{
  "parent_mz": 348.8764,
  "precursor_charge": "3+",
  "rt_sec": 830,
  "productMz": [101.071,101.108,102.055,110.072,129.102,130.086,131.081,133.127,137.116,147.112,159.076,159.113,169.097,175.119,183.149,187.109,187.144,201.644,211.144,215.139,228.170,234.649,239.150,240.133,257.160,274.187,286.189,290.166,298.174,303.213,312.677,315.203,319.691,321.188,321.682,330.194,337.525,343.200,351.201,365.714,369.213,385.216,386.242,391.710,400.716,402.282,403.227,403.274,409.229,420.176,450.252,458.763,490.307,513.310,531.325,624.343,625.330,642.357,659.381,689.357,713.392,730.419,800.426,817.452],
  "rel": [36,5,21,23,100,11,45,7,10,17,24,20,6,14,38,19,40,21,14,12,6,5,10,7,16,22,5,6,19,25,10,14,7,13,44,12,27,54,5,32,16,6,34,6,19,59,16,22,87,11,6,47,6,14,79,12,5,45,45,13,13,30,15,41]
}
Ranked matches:
1. KVSAQEVRK [secure, 99%]
Modified residues: none; Bonds covered: 8 of 8; Taxon: Homo sapiens; Observed mass: 1043.607 Da; Order not fixed by the main ion series: none
Matched peaks: 101.071 = Q immonium, 101.108 = a(1)+, 102.055 = E immonium, 129.102 = y(1)-H2O+, 130.086 = y(1)-NH3+, 131.081 = int SA-CO, 147.112 = y(1)+, 159.076 = int SA, 159.113 = int VS-CO, 169.097 = int VS-H2O, 187.109 = int VS, 201.644 = y(3)++, 211.144 = b(2)-NH3+, 228.170 = b(2)+, 257.160 = y(4)-H2O++, 286.189 = y(2)-NH3+, 298.174 = b(3)-NH3+, 303.213 = y(2)+, 315.203 = b(3)+, 321.188 = y(5)-H2O++, 321.682 = y(5)-NH3++, 330.194 = y(5)++, 343.200 = precursor-NH3+++, 365.714 = y(6)++, 369.213 = b(4)-NH3+, 385.216 = int EVR, 386.242 = b(4)+, 400.716 = y(7)-NH3++, 402.282 = y(3)+, 409.229 = y(7)++, 450.252 = y(8)-NH3++, 458.763 = y(8)++, 513.310 = y(4)-H2O+, 531.325 = y(4)+, 625.330 = b(6)-H2O+, 642.357 = y(5)-NH3+, 659.381 = y(5)+, 713.392 = y(6)-NH3+, 730.419 = y(6)+, 800.426 = y(7)-NH3+, 817.452 = y(7)+

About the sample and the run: The analysed material came from Homo sapiens. The sample: strain: HCT116; material: cells; medium: SILAC RPMI 1640 with dialysed fetal bovine serum; method: triple SILAC, Q Exactive DDA Top12 proteome. The proteins were cleaved with trypsin. Precursors were fragmented using HCD.